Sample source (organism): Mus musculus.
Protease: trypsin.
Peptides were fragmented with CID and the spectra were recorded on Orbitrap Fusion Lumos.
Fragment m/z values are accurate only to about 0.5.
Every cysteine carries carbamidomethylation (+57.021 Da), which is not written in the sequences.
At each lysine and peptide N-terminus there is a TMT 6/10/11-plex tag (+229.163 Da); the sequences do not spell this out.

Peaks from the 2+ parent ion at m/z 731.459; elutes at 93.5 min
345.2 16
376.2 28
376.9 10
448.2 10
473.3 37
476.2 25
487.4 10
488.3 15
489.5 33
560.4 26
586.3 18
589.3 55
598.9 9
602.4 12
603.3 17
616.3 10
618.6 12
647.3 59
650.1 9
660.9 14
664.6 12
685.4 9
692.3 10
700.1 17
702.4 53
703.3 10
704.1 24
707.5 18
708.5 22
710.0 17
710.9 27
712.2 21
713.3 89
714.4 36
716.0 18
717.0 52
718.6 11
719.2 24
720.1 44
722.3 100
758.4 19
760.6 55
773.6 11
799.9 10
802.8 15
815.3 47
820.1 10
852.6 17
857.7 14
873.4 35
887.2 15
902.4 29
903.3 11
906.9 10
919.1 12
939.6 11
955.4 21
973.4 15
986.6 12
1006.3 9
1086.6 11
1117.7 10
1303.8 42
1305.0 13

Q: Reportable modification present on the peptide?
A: None.

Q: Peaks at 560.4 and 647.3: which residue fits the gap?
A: That is a gap of 86.9, so it matches serine (S) (residue mass 87.0).

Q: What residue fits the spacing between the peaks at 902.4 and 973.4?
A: It works out to 71.0, which fits alanine (A) (residue mass 71.0).

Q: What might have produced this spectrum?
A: {"DMLILSALK": "99%"}

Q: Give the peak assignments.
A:
345.2  b(1)
376.2  y(1)
448.2  a(2)
476.2  b(2)
489.5  y(2)
560.4  y(3)
589.3  b(3)
647.3  y(4)
702.4  b(4)
703.3  b(4) isotope
722.3  precursor-H2O²⁺
760.6  y(5)
815.3  b(5)
873.4  y(6)
902.4  b(6)
903.3  b(6) isotope
973.4  b(7)
986.6  y(7)
1086.6  b(8)
1117.7  y(8)

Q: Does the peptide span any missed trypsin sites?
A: No.

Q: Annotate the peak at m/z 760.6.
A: m/z 760.6 represents y(5), namely the last 5 residues (LSALK), charge 1+.

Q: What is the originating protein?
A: Interferon-induced protein 44 (Ifi44, Q8BV66), residues 397 to 405.

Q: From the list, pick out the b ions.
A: b1, b2, b3, b4, b5, b6, b7 and b8.